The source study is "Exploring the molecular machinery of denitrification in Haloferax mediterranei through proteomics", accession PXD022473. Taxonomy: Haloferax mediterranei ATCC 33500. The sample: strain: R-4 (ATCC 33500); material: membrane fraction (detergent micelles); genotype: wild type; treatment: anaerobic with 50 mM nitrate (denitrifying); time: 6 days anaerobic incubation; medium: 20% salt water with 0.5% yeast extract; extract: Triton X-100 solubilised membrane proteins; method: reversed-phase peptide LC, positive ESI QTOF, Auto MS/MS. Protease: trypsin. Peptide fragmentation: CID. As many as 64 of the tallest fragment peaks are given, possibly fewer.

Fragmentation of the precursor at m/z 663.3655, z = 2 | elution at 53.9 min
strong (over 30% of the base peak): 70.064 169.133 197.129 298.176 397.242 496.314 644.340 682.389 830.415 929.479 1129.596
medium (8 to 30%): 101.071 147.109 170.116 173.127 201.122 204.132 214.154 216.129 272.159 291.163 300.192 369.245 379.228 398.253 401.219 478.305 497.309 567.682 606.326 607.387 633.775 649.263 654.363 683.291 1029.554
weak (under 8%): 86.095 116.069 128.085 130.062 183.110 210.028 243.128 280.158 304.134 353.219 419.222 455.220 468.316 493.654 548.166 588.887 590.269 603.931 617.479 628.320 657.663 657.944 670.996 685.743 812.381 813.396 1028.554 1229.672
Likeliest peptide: PVTVVWPQQSGK
Assignment confidence: near certain, 99%
Calculated monoisotopic mass: 1324.7139 Da
Share of listed intensity explained: 74%
From protein: Extracellular solute-binding protein (rbsB-2, I3R826)
Taxon: Haloferax mediterranei
Observed mass: 1324.716 Da
Peaks accounted for: 70.064: immonium P, 101.071: immonium Q, 169.133: a(2), 173.127: internal VT-CO, 183.110: internal VT-H2O, 197.129: b(2), 201.122: internal VT, 204.132: y(2), 291.163: y(3), 298.176: b(3), 300.192: internal VTV, 379.228: b(4)-H2O, 397.242: b(4), 401.219: y(4)-H2O, 419.222: y(4), 468.316: a(5), 478.305: b(5)-H2O, 496.314: b(5), 606.326: y(11)-NH3++, 644.340: y(6), 654.363: p-H2O++, 682.389: b(6), 813.396: y(7)-NH3, 830.415: y(7), 929.479: y(8), 1028.554: y(9), 1129.596: y(10)